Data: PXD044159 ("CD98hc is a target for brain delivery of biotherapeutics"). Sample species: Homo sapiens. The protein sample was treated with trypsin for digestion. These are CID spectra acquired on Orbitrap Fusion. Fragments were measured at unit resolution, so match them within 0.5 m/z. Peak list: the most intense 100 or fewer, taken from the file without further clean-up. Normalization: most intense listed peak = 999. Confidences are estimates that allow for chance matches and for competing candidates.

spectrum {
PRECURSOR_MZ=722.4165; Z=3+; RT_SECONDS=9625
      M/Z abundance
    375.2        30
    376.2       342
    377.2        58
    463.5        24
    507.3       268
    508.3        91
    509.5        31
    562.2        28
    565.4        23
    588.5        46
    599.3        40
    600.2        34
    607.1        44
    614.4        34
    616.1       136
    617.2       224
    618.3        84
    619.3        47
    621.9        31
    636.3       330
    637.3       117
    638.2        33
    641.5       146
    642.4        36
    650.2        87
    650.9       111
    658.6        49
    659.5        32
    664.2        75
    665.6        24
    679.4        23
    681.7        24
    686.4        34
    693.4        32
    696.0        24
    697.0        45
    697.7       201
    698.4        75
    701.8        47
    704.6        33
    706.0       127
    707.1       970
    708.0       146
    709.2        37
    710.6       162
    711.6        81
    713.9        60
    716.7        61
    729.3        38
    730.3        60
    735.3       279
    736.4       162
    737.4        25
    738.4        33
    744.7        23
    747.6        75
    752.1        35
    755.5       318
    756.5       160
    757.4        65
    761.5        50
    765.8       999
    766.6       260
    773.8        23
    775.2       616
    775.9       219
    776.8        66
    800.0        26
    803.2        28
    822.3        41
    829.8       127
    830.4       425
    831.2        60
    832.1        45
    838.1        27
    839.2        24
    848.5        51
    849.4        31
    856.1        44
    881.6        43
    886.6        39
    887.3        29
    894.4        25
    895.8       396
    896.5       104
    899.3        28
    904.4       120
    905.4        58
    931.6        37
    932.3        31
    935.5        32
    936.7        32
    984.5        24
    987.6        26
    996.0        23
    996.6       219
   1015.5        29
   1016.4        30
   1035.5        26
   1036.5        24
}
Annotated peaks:
y1 +K(+229.16) 376.2
y2 +M 507.3
y3 +E 636.3
y4 +V 735.3
y5 +L 848.5
y6 +S 935.5
y10++ 706.0
b5 755.5
b7 +PY 1015.5
b9++ +NT 616.1
b12++ +SLV 765.8
b14++ +EM 895.8
b11-H2O++ 707.1
b13++ or y5-H2O 830.4
y1 isotope 377.2
y3 isotope 637.3
y4 isotope 736.4
b5 isotope 756.5
y5 isotope 849.4
Proposed peptide: (+229.16)-LVEALPYNTSLVEMK(+229.16)
How sure: 99%
Elemental formula: C93[13C]8H167N19[15N]2O28S
Mass error: +2.7 ppm
Matched intensity: 49%
Bonds covered: 8 of 14
Protein match: Tropomodulin-1 (TMOD1, P28289)
Protein's organism: Homo sapiens